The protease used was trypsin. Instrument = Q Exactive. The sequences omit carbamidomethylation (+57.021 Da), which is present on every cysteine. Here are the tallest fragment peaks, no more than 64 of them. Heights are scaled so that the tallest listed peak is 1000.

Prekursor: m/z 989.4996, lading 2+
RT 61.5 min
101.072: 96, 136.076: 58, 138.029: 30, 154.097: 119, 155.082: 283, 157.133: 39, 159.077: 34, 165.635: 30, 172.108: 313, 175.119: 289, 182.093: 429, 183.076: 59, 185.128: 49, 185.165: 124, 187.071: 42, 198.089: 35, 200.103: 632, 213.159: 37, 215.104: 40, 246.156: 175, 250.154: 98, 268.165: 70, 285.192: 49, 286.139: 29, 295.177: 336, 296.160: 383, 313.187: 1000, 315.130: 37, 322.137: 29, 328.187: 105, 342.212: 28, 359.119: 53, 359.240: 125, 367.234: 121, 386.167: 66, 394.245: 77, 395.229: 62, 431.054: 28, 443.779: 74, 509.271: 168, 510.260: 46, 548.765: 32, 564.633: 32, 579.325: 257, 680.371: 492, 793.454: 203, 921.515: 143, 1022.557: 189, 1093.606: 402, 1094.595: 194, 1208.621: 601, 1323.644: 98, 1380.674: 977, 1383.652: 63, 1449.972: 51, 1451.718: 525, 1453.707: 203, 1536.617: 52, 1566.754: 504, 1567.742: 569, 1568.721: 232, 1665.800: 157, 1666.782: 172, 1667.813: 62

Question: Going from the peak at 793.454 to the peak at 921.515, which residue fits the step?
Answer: The gap amounts to 128.061; the matching residue is glutamine (Q) at residue mass 128.059.

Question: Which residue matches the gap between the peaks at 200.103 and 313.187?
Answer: The difference is 113.084, which corresponds to leucine or isoleucine (L/I), residue mass 113.084.

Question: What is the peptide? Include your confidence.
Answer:
1) QALVDAGDDATQITGYLAR [99%]

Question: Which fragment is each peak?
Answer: 101.072 a_1, 136.076 imm(Y), 157.133 AL-CO internal, 159.077 TG internal, 172.108 a_2, 175.119 y_1, 182.093 b_2-H2O, 183.076 b_2-NH3, 185.128 AL internal, 185.165 LV-CO internal, 187.071 DA internal, 200.103 b_2, 213.159 LV internal, 215.104 VD internal, 246.156 y_2, 285.192 a_3, 286.139 VDA internal, 295.177 b_3-H2O, 296.160 b_3-NH3, 313.187 b_3, 322.137 TGY internal, 328.187 LVD internal, 342.212 y_3-NH3, 359.119 DAGD internal, 359.240 y_3, 394.245 b_4-H2O, 395.229 b_4-NH3, 509.271 b_5-H2O, 510.260 b_5-NH3, 579.325 y_5, 680.371 y_6, 793.454 y_7, 921.515 y_8, 1022.557 y_9, 1093.606 y_10, 1208.621 y_11, 1323.644 y_12, 1380.674 y_13, 1451.718 y_14, 1566.754 y_15, 1665.800 y_16

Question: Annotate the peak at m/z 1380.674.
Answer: m/z 1380.674 is identified as y_13, representing the last 13 residues (GDDATQITGYLAR), charge 1+.

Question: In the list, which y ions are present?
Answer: y1, y2, y3, y5, y6, y7, y8, y9, y10, y11, y12, y13, y14, y15 and y16.

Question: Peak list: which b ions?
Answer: b2 and b3.